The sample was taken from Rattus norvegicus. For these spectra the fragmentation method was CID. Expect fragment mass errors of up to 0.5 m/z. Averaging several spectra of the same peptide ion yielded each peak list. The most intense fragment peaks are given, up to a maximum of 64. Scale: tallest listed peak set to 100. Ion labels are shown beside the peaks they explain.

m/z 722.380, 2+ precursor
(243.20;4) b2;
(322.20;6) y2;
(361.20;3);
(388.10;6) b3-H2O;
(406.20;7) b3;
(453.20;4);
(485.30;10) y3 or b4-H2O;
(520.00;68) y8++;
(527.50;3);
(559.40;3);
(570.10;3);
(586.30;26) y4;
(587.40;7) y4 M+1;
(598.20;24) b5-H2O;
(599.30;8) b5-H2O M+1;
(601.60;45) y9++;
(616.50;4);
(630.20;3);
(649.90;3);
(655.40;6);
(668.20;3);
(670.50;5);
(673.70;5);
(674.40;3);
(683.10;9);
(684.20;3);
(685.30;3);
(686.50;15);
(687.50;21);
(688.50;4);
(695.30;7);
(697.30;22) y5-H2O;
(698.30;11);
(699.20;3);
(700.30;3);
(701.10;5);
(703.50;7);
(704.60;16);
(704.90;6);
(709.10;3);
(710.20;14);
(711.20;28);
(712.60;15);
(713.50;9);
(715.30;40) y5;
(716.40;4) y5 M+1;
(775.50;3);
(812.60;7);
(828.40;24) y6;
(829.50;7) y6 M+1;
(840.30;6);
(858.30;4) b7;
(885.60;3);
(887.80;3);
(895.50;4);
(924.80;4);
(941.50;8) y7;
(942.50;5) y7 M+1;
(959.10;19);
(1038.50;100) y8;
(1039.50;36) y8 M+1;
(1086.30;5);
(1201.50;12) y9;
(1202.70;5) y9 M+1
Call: ELYPLIETYFR
Match confidence: 99%
Modifications: none
Molecular formula: C70H102N14O19
Intensity explained: 62%
Protein: Glutamyl aminopeptidase (Enpep, P50123)
Residues: 702-712
Species: Rattus norvegicus
Order taken from the database: E1-L2, T8-Y9, F10-R11